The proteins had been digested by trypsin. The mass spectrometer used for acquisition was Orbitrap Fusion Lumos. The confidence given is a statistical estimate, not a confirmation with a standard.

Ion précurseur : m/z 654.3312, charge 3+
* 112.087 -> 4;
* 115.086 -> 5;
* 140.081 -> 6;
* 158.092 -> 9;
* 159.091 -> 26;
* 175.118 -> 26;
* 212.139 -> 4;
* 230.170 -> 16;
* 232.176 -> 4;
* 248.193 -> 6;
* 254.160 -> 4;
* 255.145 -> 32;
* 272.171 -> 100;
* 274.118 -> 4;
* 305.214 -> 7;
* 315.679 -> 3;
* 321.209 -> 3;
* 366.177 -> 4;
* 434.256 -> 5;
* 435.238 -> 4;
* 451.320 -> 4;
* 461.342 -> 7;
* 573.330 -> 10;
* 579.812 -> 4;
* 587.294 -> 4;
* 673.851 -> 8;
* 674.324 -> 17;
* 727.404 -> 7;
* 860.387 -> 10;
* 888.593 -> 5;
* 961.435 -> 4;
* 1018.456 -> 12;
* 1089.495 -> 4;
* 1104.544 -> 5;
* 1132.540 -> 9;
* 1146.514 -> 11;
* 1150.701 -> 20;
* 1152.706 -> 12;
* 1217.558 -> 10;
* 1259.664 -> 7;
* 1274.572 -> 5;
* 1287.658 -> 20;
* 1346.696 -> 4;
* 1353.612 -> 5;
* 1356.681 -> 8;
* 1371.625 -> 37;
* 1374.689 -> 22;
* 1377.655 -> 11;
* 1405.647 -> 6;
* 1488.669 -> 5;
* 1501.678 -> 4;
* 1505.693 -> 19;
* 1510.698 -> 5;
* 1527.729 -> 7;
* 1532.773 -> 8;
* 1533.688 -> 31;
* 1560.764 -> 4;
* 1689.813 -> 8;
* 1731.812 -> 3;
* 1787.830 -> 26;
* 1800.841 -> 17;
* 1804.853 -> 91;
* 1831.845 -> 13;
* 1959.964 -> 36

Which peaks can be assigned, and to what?
112.087,imm(R-NH3)
158.092,y1-NH3
159.091,imm(W)
175.118,y1
254.160,y2-H2O
255.145,y2-NH3
272.171,y2
274.118,internal-SW
305.214,tag ion
434.256,b1
573.330,b2-NH3
579.812,b10 2+
587.294,y4
674.324,y5
727.404,b4-NH3
860.387,y7
961.435,y8
1018.456,y9
1089.495,y10
1146.514,y11
1217.558,y12
1259.664,a11
1274.572,y13
1287.658,b11
1346.696,a12
1353.612,y14-H2O
1356.681,b12-H2O
1371.625,y14
1374.689,b12
1510.698,y15-NH3
1527.729,y15
1532.773,a13
1560.764,b13
1689.813,b14

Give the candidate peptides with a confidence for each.
[TMTpro]-ERPGAGAGTGESWEPR
Conf.: 99%

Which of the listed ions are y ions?
y1, y2, y4, y5, y7, y8, y9, y10, y11, y12, y13, y14 and y15.